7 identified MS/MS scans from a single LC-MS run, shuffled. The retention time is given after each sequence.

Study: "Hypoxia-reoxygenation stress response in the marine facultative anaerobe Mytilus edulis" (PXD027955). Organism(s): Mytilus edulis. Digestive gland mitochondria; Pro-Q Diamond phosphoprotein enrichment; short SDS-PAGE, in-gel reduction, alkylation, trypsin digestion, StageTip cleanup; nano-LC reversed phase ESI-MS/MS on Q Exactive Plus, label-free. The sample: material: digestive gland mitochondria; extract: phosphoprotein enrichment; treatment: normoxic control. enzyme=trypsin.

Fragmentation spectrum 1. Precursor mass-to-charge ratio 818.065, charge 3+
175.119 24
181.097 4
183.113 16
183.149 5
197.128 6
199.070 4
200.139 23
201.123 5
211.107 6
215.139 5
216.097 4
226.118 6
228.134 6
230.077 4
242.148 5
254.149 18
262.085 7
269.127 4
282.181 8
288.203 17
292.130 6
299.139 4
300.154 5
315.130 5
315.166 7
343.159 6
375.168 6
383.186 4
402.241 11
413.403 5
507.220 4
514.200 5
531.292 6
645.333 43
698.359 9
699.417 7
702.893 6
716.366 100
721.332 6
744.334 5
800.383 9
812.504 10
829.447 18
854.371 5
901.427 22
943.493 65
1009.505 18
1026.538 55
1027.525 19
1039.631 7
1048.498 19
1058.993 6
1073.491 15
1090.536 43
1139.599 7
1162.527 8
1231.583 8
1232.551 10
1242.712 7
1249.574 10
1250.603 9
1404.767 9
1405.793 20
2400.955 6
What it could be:
  GTLGEADKEFNSIM(+15.99)NLANEVQR (0.99)
Peak labels:
175.119 24 y1
181.097 4 n/a
183.113 16 internal-SI-H2O
183.149 5 n/a
197.128 6 internal-TL-H2O
199.070 4 n/a
200.139 23 internal-NL-CO
201.123 5 internal-SI
211.107 6 n/a
215.139 5 internal-TL
216.097 4 n/a
226.118 6 n/a
228.134 6 internal-NL
230.077 4 n/a
242.148 5 n/a
254.149 18 b3-H2O
262.085 7 internal-M(+15.99)N
269.127 4 n/a
282.181 8 n/a
288.203 17 n/a
292.130 6 n/a
299.139 4 n/a
300.154 5 internal-LGE
315.130 5 internal-ANE
315.166 7 internal-ADK
343.159 6 internal-NEV
375.168 6 internal-IM(+15.99)N
383.186 4 n/a
402.241 11 y3
413.403 5 n/a
507.220 4 n/a
514.200 5 n/a
531.292 6 y4
645.333 43 y5
698.359 9 y6-H2O
699.417 7 n/a
702.893 6 n/a
716.366 100 y6
721.332 6 n/a
744.334 5 n/a
800.383 9 n/a
812.504 10 n/a
829.447 18 y7
854.371 5 n/a
901.427 22 b9
943.493 65 y8
1009.505 18 n/a
1026.538 55 y9-CH4SO
1027.525 19 n/a
1039.631 7 n/a
1048.498 19 b10
1058.993 6 n/a
1073.491 15 y9-NH3
1090.536 43 y9
1139.599 7 n/a
1162.527 8 b11
1231.583 8 b12-H2O
1232.551 10 b12-NH3
1242.712 7 n/a
1249.574 10 b12
1250.603 9 n/a
1404.767 9 n/a
1405.793 20 n/a
2400.955 6 n/a
RT (min): 109.3

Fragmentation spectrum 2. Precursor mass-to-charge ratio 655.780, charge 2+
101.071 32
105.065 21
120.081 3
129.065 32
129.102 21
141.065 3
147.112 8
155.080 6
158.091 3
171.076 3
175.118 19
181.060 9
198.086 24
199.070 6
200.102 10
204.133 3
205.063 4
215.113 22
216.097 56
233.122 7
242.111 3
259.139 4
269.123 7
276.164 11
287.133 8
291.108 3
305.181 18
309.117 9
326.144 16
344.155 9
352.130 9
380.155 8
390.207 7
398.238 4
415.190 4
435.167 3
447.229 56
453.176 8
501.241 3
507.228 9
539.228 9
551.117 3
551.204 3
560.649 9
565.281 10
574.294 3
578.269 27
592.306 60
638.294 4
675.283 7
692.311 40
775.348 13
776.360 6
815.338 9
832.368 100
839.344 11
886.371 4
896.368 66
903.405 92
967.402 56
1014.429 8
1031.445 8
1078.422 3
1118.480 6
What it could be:
  GASQAGM(+15.99)NMGNTR (0.99)
Peak labels:
101.071 32 a2
105.065 21 n/a
120.081 3 n/a
129.065 32 b2
129.102 21 n/a
141.065 3 n/a
147.112 8 n/a
155.080 6 n/a
158.091 3 y1-NH3
171.076 3 n/a
175.118 19 y1
181.060 9 n/a
198.086 24 b3-H2O
199.070 6 n/a
200.102 10 internal-QA
204.133 3 n/a
205.063 4 internal-GM(+15.99)
215.113 22 n/a
216.097 56 b3
233.122 7 n/a
242.111 3 n/a
259.139 4 y2-NH3
269.123 7 internal-ASQ-H2O
276.164 11 y2
287.133 8 internal-ASQ
291.108 3 n/a
305.181 18 n/a
309.117 9 n/a
326.144 16 b4-H2O
344.155 9 b4
352.130 9 n/a
380.155 8 n/a
390.207 7 y3
398.238 4 n/a
415.190 4 b5
435.167 3 n/a
447.229 56 y4
453.176 8 n/a
501.241 3 n/a
507.228 9 n/a
539.228 9 y10-H2O²⁺
551.117 3 n/a
551.204 3 n/a
560.649 9 n/a
565.281 10 n/a
574.294 3 n/a
578.269 27 y5
592.306 60 n/a
638.294 4 n/a
675.283 7 y6-NH3
692.311 40 y6
775.348 13 y7-CH4SO
776.360 6 n/a
815.338 9 n/a
832.368 100 y8-CH4SO
839.344 11 y7
886.371 4 n/a
896.368 66 y8
903.405 92 y9-CH4SO
967.402 56 y9
1014.429 8 n/a
1031.445 8 n/a
1078.422 3 n/a
1118.480 6 n/a
RT (min): 12.9

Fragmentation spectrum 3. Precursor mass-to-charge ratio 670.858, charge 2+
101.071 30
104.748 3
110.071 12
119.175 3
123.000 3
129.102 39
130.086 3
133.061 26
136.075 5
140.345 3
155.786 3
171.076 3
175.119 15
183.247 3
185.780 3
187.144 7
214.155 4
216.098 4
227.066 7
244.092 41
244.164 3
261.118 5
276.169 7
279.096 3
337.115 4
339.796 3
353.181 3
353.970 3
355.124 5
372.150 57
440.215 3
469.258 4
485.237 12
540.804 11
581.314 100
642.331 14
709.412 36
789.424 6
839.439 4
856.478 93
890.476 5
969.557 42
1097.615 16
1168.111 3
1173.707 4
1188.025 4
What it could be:
  DQQIFKPAHTR (0.99)
Peak labels:
101.071 30 imm Q
104.748 3 n/a
110.071 12 imm H
119.175 3 n/a
123.000 3 n/a
129.102 39 n/a
130.086 3 n/a
133.061 26 n/a
136.075 5 n/a
140.345 3 n/a
155.786 3 n/a
171.076 3 n/a
175.119 15 y1
183.247 3 n/a
185.780 3 n/a
187.144 7 n/a
214.155 4 n/a
216.098 4 a2
227.066 7 b2-NH3
244.092 41 b2
244.164 3 n/a
261.118 5 n/a
276.169 7 y2
279.096 3 n/a
337.115 4 n/a
339.796 3 n/a
353.181 3 n/a
353.970 3 n/a
355.124 5 b3-NH3
372.150 57 b3
440.215 3 n/a
469.258 4 n/a
485.237 12 b4
540.804 11 y9-NH3²⁺
581.314 100 y5
642.331 14 n/a
709.412 36 y6
789.424 6 n/a
839.439 4 b7-H2O
856.478 93 y7
890.476 5 n/a
969.557 42 y8
1097.615 16 y9
1168.111 3 n/a
1173.707 4 n/a
1188.025 4 n/a
RT (min): 24.3

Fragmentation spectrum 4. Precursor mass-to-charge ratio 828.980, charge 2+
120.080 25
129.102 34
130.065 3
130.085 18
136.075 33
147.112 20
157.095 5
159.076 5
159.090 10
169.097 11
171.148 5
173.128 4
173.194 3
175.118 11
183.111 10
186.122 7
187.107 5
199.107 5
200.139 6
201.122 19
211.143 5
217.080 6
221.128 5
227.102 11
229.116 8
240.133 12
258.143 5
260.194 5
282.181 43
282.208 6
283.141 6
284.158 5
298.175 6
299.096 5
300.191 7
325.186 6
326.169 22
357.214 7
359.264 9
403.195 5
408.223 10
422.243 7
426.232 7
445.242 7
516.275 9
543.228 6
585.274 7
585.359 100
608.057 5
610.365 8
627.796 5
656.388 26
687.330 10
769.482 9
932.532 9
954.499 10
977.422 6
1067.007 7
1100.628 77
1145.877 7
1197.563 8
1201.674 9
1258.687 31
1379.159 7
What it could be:
  ISVVGTPAYLAPEVLK (0.99)
Peak labels:
120.080 25 n/a
129.102 34 y1-H2O
130.065 3 n/a
130.085 18 y1-NH3
136.075 33 imm Y
147.112 20 y1
157.095 5 internal-VG
159.076 5 internal-GT
159.090 10 n/a
169.097 11 internal-PA
171.148 5 n/a
173.128 4 a2
173.194 3 n/a
175.118 11 n/a
183.111 10 b2-H2O
186.122 7 n/a
187.107 5 internal-SV
199.107 5 internal-TP
200.139 6 n/a
201.122 19 b2
211.143 5 n/a
217.080 6 n/a
221.128 5 n/a
227.102 11 internal-PE
229.116 8 internal-EV
240.133 12 internal-VGT-H2O
258.143 5 internal-VGT
260.194 5 y2
282.181 43 b3-H2O
282.208 6 n/a
283.141 6 n/a
284.158 5 n/a
298.175 6 n/a
299.096 5 n/a
300.191 7 b3
325.186 6 n/a
326.169 22 internal-PEV
357.214 7 internal-VVGT
359.264 9 y3
403.195 5 n/a
408.223 10 n/a
422.243 7 n/a
426.232 7 n/a
445.242 7 internal-PAYL
516.275 9 internal-PAYLA
543.228 6 n/a
585.274 7 n/a
585.359 100 y5
608.057 5 n/a
610.365 8 n/a
627.796 5 n/a
656.388 26 y6
687.330 10 n/a
769.482 9 y7
932.532 9 y8
954.499 10 n/a
977.422 6 n/a
1067.007 7 n/a
1100.628 77 y10
1145.877 7 n/a
1197.563 8 n/a
1201.674 9 y11
1258.687 31 y12
1379.159 7 n/a
RT (min): 103.7

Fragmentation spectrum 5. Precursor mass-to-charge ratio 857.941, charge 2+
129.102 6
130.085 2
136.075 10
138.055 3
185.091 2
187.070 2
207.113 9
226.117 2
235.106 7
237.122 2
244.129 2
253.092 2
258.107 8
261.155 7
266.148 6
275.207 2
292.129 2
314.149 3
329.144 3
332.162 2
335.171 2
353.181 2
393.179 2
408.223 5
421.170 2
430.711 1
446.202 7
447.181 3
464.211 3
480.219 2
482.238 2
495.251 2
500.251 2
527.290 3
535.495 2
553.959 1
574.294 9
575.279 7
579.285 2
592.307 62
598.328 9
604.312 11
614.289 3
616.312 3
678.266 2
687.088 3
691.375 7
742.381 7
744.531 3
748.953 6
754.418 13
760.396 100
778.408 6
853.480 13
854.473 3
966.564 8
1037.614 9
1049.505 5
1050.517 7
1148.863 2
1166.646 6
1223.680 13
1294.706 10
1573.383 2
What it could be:
  AYGEAGEAIVGVAHDKK (0.99)
Peak labels:
129.102 6 y1-H2O
130.085 2 y1-NH3
136.075 10 imm Y
138.055 3 n/a
185.091 2 n/a
187.070 2 n/a
207.113 9 a2
226.117 2 n/a
235.106 7 b2
237.122 2 n/a
244.129 2 n/a
253.092 2 n/a
258.107 8 internal-GEA
261.155 7 n/a
266.148 6 n/a
275.207 2 y2
292.129 2 b3
314.149 3 n/a
329.144 3 internal-AGEA
332.162 2 n/a
335.171 2 n/a
353.181 2 n/a
393.179 2 n/a
408.223 5 n/a
421.170 2 b4
430.711 1 n/a
446.202 7 n/a
447.181 3 n/a
464.211 3 n/a
480.219 2 n/a
482.238 2 n/a
495.251 2 n/a
500.251 2 n/a
527.290 3 y4
535.495 2 n/a
553.959 1 n/a
574.294 9 n/a
575.279 7 n/a
579.285 2 n/a
592.307 62 n/a
598.328 9 y5
604.312 11 n/a
614.289 3 n/a
616.312 3 n/a
678.266 2 b7
687.088 3 n/a
691.375 7 n/a
742.381 7 n/a
744.531 3 n/a
748.953 6 n/a
754.418 13 y7
760.396 100 n/a
778.408 6 n/a
853.480 13 y8
854.473 3 n/a
966.564 8 y9
1037.614 9 y10
1049.505 5 n/a
1050.517 7 n/a
1148.863 2 n/a
1166.646 6 y11
1223.680 13 y12
1294.706 10 y13
1573.383 2 n/a
RT (min): 51.9

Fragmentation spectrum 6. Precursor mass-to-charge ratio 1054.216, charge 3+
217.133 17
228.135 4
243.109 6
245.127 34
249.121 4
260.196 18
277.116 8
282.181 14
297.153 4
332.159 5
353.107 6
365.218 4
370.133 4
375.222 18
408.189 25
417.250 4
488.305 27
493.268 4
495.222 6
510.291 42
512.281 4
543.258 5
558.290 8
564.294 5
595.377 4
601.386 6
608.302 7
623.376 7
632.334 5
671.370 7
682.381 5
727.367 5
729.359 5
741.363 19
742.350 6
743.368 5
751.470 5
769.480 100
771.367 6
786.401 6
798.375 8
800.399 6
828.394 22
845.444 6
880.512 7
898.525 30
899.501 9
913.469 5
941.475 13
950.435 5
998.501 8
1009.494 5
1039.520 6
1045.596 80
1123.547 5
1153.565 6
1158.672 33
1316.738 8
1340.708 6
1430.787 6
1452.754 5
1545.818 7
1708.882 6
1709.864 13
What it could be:
  ISPFYYGLGIQNVYDNGTIFEPAILDIK (0.99)
Peak labels:
217.133 17 internal-PF-CO
228.135 4 internal-GLG
243.109 6 internal-QN
245.127 34 internal-PF
249.121 4 internal-FE-CO
260.196 18 y2
277.116 8 internal-FE
282.181 14 internal-PAI
297.153 4 n/a
332.159 5 internal-SPF
353.107 6 n/a
365.218 4 n/a
370.133 4 n/a
375.222 18 y3
408.189 25 internal-PFY
417.250 4 n/a
488.305 27 y4
493.268 4 n/a
495.222 6 internal-SPFY
510.291 42 internal-PAILD
512.281 4 n/a
543.258 5 n/a
558.290 8 n/a
564.294 5 n/a
595.377 4 n/a
601.386 6 y5
608.302 7 b5
623.376 7 internal-PAILDI
632.334 5 n/a
671.370 7 n/a
682.381 5 n/a
727.367 5 n/a
729.359 5 n/a
741.363 19 internal-PFYYGL
742.350 6 n/a
743.368 5 n/a
751.470 5 y7-H2O
769.480 100 y7
771.367 6 b6
786.401 6 n/a
798.375 8 n/a
800.399 6 a7
828.394 22 b7
845.444 6 n/a
880.512 7 y8-H2O
898.525 30 y8
899.501 9 n/a
913.469 5 n/a
941.475 13 b8
950.435 5 n/a
998.501 8 b9
1009.494 5 n/a
1039.520 6 n/a
1045.596 80 y9
1123.547 5 n/a
1153.565 6 n/a
1158.672 33 y10
1316.738 8 y12
1340.708 6 n/a
1430.787 6 y13
1452.754 5 b13
1545.818 7 y14
1708.882 6 y15
1709.864 13 n/a
RT (min): 149.8

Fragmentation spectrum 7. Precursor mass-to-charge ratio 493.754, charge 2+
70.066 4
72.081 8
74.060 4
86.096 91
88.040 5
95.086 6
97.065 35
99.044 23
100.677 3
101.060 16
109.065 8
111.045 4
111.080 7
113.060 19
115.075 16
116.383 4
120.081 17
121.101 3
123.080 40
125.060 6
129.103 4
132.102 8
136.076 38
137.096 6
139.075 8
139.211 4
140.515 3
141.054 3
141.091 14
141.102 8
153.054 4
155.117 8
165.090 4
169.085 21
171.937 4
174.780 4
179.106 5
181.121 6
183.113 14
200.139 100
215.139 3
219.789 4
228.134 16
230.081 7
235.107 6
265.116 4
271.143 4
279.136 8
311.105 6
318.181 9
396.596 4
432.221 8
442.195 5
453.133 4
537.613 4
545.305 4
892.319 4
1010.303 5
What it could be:
  NIFGIYM(+15.99)I (0.99)
Peak labels:
70.066 4 n/a
72.081 8 n/a
74.060 4 n/a
86.096 91 imm L/I
88.040 5 n/a
95.086 6 n/a
97.065 35 n/a
99.044 23 n/a
100.677 3 n/a
101.060 16 n/a
109.065 8 n/a
111.045 4 n/a
111.080 7 n/a
113.060 19 n/a
115.075 16 n/a
116.383 4 n/a
120.081 17 imm F
121.101 3 n/a
123.080 40 n/a
125.060 6 n/a
129.103 4 n/a
132.102 8 y1
136.076 38 imm Y
137.096 6 n/a
139.075 8 n/a
139.211 4 n/a
140.515 3 n/a
141.054 3 n/a
141.091 14 n/a
141.102 8 n/a
153.054 4 n/a
155.117 8 n/a
165.090 4 n/a
169.085 21 n/a
171.937 4 n/a
174.780 4 n/a
179.106 5 n/a
181.121 6 n/a
183.113 14 n/a
200.139 100 a2
215.139 3 y2-CH4SO
219.789 4 n/a
228.134 16 b2
230.081 7 n/a
235.107 6 n/a
265.116 4 n/a
271.143 4 n/a
279.136 8 y2
311.105 6 internal-YM(+15.99)
318.181 9 internal-IFG
396.596 4 n/a
432.221 8 b4
442.195 5 y3
453.133 4 n/a
537.613 4 n/a
545.305 4 b5
892.319 4 n/a
1010.303 5 n/a
RT (min): 133.1